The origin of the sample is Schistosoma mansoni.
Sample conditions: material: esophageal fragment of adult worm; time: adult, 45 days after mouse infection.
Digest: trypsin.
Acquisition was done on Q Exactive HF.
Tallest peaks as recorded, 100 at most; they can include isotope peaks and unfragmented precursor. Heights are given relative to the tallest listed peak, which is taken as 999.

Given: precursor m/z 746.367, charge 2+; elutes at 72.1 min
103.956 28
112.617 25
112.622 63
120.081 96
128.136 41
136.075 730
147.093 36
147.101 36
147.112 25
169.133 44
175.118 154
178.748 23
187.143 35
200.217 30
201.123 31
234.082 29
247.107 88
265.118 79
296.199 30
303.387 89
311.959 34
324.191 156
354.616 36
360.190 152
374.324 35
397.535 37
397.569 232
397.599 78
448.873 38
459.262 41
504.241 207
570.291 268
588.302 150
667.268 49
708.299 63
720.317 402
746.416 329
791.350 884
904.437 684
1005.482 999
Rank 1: (pyro)-QVLYTLATDEAER
Match confidence: 0.99
Also possible: nothing close
Modifications: cyclisation to pyroglutamate on the N-terminus; Calculated monoisotopic mass: 1490.7253 Da; Share of listed intensity explained: 73%; Measured neutral mass: 1490.719 Da
Labelled peaks: 136.08: Y immonium, 175.12: y_1+, 247.11: int(YT-H2O), 265.12: int(YT), 296.20: a_3+, 324.19: b_3+, 504.24: y_4+, 570.29: b_5-H2O+, 588.30: b_5+, 720.32: y_6+, 791.35: y_7+, 904.44: y_8+, 1005.48: y_9+